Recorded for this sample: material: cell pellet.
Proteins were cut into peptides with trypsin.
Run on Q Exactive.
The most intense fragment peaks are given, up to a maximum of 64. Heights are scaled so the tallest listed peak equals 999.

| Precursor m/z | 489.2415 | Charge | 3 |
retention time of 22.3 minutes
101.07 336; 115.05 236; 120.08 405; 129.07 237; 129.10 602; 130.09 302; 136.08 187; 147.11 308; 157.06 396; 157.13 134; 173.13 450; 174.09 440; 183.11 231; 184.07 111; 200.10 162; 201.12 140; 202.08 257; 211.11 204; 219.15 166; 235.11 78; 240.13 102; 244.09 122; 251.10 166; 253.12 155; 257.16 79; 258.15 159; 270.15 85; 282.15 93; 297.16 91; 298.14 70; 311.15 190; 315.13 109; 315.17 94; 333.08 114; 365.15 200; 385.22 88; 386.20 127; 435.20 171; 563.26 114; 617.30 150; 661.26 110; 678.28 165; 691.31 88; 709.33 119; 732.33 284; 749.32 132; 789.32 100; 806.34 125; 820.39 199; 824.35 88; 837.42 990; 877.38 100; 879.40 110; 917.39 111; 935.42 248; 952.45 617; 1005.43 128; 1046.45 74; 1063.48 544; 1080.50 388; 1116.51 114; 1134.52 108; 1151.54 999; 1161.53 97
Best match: NSLAQDYRDQQK [99%]
Share of listed intensity explained: 64% | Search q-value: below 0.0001
Fragment ions: [(147.11, "y(1)"), (837.42, "y(6)"), (952.45, "y(7)"), (1080.50, "y(8)"), (1151.54, "y(9)"), (202.08, "b(2)"), (315.17, "b(3)"), (386.20, "b(4)"), (1063.48, "b(9)"), (129.10, "y(1)-H2O"), (130.09, "y(1)-NH3"), (257.16, "y(2)-H2O"), (258.15, "y(2)-NH3"), (385.22, "y(3)-H2O"), (820.39, "y(6)-NH3"), (935.42, "y(7)-NH3"), (1134.52, "y(9)-NH3"), (184.07, "b(2)-H2O"), (297.16, "b(3)-H2O"), (298.14, "b(3)-NH3"), (1046.45, "b(9)-NH3"), (174.09, "a(2)"), (173.13, "SL-CO internal"), (183.11, "SL-H2O internal"), (200.10, "AQ internal"), (201.12, "SL internal"), (244.09, "QD internal"), (315.13, "AQD internal"), (435.20, "DYR internal"), (563.26, "QDYR internal"), (101.07, "imm. Q"), (136.08, "imm. Y")]